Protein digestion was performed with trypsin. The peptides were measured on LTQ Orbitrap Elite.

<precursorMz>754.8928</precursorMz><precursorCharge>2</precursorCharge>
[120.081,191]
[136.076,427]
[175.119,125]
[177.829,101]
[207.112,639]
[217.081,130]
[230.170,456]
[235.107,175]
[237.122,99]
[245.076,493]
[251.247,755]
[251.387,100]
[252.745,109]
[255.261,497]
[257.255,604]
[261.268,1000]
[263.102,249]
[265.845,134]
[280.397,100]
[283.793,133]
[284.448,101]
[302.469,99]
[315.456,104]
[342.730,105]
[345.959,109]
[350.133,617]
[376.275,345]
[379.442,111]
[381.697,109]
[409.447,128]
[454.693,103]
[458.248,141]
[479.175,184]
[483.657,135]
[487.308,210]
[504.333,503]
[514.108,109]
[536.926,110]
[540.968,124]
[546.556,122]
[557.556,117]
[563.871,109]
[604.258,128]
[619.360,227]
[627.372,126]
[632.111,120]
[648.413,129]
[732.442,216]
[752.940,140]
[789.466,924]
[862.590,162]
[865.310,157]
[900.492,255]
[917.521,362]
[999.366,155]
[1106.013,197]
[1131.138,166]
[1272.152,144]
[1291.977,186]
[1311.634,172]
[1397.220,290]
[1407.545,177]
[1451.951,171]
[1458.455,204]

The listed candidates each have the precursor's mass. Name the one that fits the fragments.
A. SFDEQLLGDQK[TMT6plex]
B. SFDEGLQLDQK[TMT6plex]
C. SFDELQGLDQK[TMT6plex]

C, peptide SFDELQGLDQK[TMT6plex]. How many b and y ions does each candidate match? 7 for A, 7 for B and 9 for C.

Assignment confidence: very high, 99%
Assigned peaks: 120.081 immonium F, 207.112 a2, 230.170 whole tag, 235.107 b2, 350.133 b3, 376.275 y1, 479.175 b4, 487.308 y2-NH3, 504.333 y2, 619.360 y3, 732.442 y4, 789.466 y5, 900.492 y6-NH3, 917.521 y6